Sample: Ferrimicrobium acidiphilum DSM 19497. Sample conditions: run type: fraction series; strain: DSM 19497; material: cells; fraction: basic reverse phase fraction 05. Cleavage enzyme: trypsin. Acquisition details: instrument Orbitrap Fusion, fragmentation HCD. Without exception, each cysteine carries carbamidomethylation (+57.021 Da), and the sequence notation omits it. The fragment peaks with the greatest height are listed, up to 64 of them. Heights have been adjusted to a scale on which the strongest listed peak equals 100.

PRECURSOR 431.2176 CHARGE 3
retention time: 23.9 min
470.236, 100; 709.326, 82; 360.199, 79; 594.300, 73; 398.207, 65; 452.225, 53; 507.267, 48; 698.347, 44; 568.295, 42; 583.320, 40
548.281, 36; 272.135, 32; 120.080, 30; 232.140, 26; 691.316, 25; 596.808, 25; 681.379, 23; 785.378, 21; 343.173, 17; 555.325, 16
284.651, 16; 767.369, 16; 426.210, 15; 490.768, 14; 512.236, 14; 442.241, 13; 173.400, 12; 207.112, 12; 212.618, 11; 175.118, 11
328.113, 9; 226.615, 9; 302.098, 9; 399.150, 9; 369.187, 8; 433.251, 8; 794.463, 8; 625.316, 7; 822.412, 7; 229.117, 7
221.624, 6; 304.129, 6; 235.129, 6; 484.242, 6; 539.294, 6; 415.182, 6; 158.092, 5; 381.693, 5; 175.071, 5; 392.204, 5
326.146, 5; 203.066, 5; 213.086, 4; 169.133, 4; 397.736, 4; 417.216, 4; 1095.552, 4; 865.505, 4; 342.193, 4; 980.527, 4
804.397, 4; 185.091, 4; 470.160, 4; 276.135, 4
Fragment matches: 470.24 [b4]; 709.33 [y6]; 360.20 [y3]; 594.30 [y5]; 452.23 [b4-H2O]; 507.27 [y4]; 698.35 [b6]; 583.32 [b5]; 272.14 [b2]; 120.08 [imm F]; 232.14 [y2]; 691.32 [y6-H2O]; 785.38 [b7]; 343.17 [y3-NH3]; 555.33 [a5]; 767.37 [b7-H2O]; 442.24 [a4]; 175.12 [y1]; 226.62 [b4-H2O++]; 369.19 [b3]; 822.41 [y7]; 229.12 [LD internal]; 158.09 [y1-NH3]; 175.07 [DS-CO internal]; 203.07 [DS internal]; 213.09 [DP internal]; 804.40 [y7-H2O]; 185.09 [DP-CO internal]; 276.14 [FQ internal]
Proposed peptide: RDPTLDSFQGR
Confidence: 99%
Mass error: -0.5 ppm
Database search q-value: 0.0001
Protein match: 6-phosphogluconate dehydrogenase, NADP(+)-dependent, decarboxylating (gndA, A0A0D8FRN7)
Location: 266-276
Taxon: Ferrimicrobium acidiphilum
Probably mixed in: VPDDALIHAQGR, charge 3, m/z 431.23; its peaks: 568.30 [y5]; 681.38 [y6]; 794.46 [y7]; 865.51 [y8]; 980.53 [y9]; 1095.55 [y10]